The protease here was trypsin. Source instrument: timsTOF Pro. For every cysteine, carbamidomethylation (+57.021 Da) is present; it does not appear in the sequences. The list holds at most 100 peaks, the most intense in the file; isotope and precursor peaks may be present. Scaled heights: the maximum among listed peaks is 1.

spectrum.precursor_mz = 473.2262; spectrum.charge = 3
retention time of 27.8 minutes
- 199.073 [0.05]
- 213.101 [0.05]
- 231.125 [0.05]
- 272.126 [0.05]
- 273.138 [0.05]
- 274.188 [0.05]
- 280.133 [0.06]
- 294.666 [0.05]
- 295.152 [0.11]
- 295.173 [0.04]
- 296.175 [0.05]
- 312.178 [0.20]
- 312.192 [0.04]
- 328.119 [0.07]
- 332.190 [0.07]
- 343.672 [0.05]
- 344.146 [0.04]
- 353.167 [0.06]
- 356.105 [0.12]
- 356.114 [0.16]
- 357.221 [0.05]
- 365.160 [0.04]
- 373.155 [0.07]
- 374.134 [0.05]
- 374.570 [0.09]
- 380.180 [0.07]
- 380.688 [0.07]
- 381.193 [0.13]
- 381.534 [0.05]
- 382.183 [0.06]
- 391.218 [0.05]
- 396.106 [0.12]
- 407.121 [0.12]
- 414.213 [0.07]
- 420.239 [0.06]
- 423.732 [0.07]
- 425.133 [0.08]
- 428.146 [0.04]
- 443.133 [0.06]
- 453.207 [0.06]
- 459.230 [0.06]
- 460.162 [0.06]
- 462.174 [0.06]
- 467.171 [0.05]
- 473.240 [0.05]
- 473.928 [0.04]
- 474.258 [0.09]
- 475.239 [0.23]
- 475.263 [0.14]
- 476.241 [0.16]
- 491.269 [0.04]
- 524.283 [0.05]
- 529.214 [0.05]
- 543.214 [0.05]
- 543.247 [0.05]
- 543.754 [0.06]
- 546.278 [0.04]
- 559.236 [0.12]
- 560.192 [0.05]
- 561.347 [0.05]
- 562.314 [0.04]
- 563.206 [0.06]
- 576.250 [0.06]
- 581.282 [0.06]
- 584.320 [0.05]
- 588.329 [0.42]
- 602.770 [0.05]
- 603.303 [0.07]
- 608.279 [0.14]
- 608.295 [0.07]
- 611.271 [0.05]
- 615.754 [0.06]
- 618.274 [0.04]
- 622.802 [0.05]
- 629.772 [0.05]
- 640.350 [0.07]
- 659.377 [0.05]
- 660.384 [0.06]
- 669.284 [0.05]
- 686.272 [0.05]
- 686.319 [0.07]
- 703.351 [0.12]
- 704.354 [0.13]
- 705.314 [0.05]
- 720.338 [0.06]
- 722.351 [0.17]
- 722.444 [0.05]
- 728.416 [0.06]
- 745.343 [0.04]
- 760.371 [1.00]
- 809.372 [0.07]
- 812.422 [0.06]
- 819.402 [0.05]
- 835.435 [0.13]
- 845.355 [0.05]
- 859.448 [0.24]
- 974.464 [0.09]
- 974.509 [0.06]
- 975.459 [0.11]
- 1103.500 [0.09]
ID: VSQEDVGDLYHR (prob. 0.99)
Modifications: none | Molecular formula: C60H92N18O22 | Calculated monoisotopic mass: 1416.6634 Da | Mass error: -4.6 ppm | Matched intensity: 38% | Order taken from the database: V1-Q3, H11-R12
Ion assignments: 312.178 = y(2) | 475.239 = y(3) | 588.329 = y(4) | 294.666 = y(4)(2+) | 703.351 = y(5) | 760.371 = y(6) | 380.688 = y(6)(2+) | 859.448 = y(7) | 974.464 = y(8) | 1103.500 = y(9) | 559.236 = b(5) | 295.152 = y(2)-NH3 | 686.319 = y(5)-NH3 | 343.672 = y(5)-NH3(2+) | 543.247 = y(9)-H2O(2+) | 543.754 = y(9)-NH3(2+) | 272.126 = internal DVG | 344.146 = internal EDV | 414.213 = internal LYH | 975.459 = y(8) M+1